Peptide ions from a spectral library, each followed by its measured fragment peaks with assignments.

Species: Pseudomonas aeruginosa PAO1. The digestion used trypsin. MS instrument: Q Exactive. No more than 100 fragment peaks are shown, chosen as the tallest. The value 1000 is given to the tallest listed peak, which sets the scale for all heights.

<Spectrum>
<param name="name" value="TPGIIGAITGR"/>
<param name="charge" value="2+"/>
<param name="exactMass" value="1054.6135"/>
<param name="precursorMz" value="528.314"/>
<peaks>
  <pt mz="153.101" intensity="14"/>
  <pt mz="155.081" intensity="273" ann="internal PG"/>
  <pt mz="158.092" intensity="24" ann="y1-17"/>
  <pt mz="171.112" intensity="298" ann="a2"/>
  <pt mz="175.118" intensity="87" ann="y1"/>
  <pt mz="181.097" intensity="17" ann="b2-18"/>
  <pt mz="197.128" intensity="17"/>
  <pt mz="199.108" intensity="188" ann="b2"/>
  <pt mz="199.179" intensity="20"/>
  <pt mz="201.123" intensity="13"/>
  <pt mz="212.102" intensity="26"/>
  <pt mz="215.114" intensity="15" ann="y2-17"/>
  <pt mz="238.119" intensity="141" ann="b3-18"/>
  <pt mz="240.170" intensity="71"/>
  <pt mz="242.151" intensity="26" ann="internal IGA"/>
  <pt mz="256.129" intensity="434" ann="b3"/>
  <pt mz="268.165" intensity="302" ann="internal PGI"/>
  <pt mz="297.193" intensity="22"/>
  <pt mz="316.160" intensity="71" ann="y3-17"/>
  <pt mz="327.239" intensity="20"/>
  <pt mz="333.188" intensity="33" ann="y3"/>
  <pt mz="341.217" intensity="280" ann="a4"/>
  <pt mz="343.196" intensity="21" ann="internal GAIT"/>
  <pt mz="351.202" intensity="74" ann="b4-18"/>
  <pt mz="353.254" intensity="70"/>
  <pt mz="369.214" intensity="143" ann="b4"/>
  <pt mz="381.252" intensity="32" ann="internal PGII"/>
  <pt mz="446.272" intensity="89" ann="y4"/>
  <pt mz="454.297" intensity="23"/>
  <pt mz="464.282" intensity="25" ann="b5-18"/>
  <pt mz="477.788" intensity="120" ann="y10^2"/>
  <pt mz="478.289" intensity="122" ann="y10^2 isotope"/>
  <pt mz="488.783" intensity="53"/>
  <pt mz="516.290" intensity="19"/>
  <pt mz="517.308" intensity="144" ann="y5"/>
  <pt mz="574.330" intensity="1000" ann="y6"/>
  <pt mz="687.413" intensity="959" ann="y7"/>
  <pt mz="742.462" intensity="24"/>
  <pt mz="800.490" intensity="166"/>
  <pt mz="857.518" intensity="460" ann="y9"/>
</peaks>
</Spectrum>
Assignment confidence: secure, 99%

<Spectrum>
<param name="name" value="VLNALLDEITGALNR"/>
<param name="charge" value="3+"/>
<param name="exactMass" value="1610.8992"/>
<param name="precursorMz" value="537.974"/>
<peaks>
  <pt mz="157.133" intensity="40"/>
  <pt mz="158.092" intensity="39" ann="y1-17"/>
  <pt mz="159.076" intensity="116" ann="internal TG"/>
  <pt mz="175.118" intensity="238" ann="y1"/>
  <pt mz="185.164" intensity="269" ann="a2"/>
  <pt mz="186.086" intensity="69" ann="internal NA"/>
  <pt mz="199.179" intensity="33"/>
  <pt mz="201.122" intensity="64" ann="internal LD-28"/>
  <pt mz="213.159" intensity="126" ann="b2"/>
  <pt mz="215.138" intensity="29" ann="internal IT"/>
  <pt mz="228.134" intensity="68" ann="internal LN"/>
  <pt mz="229.118" intensity="122" ann="internal LD"/>
  <pt mz="230.113" intensity="40" ann="internal TGA"/>
  <pt mz="243.132" intensity="32" ann="internal EI"/>
  <pt mz="245.076" intensity="123" ann="internal DE"/>
  <pt mz="271.177" intensity="30"/>
  <pt mz="272.134" intensity="49" ann="y2-17"/>
  <pt mz="274.186" intensity="114"/>
  <pt mz="282.143" intensity="31"/>
  <pt mz="289.162" intensity="48" ann="y2"/>
  <pt mz="299.060" intensity="38"/>
  <pt mz="299.171" intensity="305" ann="internal LNA"/>
  <pt mz="300.062" intensity="41"/>
  <pt mz="301.058" intensity="42"/>
  <pt mz="327.203" intensity="173" ann="b3"/>
  <pt mz="358.160" intensity="50" ann="internal LDE"/>
  <pt mz="368.193" intensity="34"/>
  <pt mz="385.219" intensity="61" ann="y3-17"/>
  <pt mz="395.227" intensity="36"/>
  <pt mz="398.238" intensity="225" ann="b4"/>
  <pt mz="402.246" intensity="170" ann="y3"/>
  <pt mz="412.255" intensity="68" ann="internal LNAL"/>
  <pt mz="412.850" intensity="37"/>
  <pt mz="466.300" intensity="37"/>
  <pt mz="473.280" intensity="188" ann="y4"/>
  <pt mz="494.297" intensity="36" ann="b5-17"/>
  <pt mz="511.323" intensity="153" ann="b5"/>
  <pt mz="515.912" intensity="172"/>
  <pt mz="530.227" intensity="47"/>
  <pt mz="530.303" intensity="840" ann="y5"/>
  <pt mz="534.267" intensity="42"/>
  <pt mz="547.269" intensity="36"/>
  <pt mz="592.300" intensity="46"/>
  <pt mz="607.384" intensity="47" ann="b6-17"/>
  <pt mz="631.351" intensity="1000" ann="y6"/>
  <pt mz="663.309" intensity="45"/>
  <pt mz="744.435" intensity="110" ann="y7"/>
  <pt mz="847.420" intensity="39"/>
  <pt mz="970.494" intensity="51" ann="y9-18"/>
  <pt mz="988.507" intensity="54" ann="y9"/>
  <pt mz="1053.462" intensity="45"/>
</peaks>
</Spectrum>
Assignment confidence: secure, 99%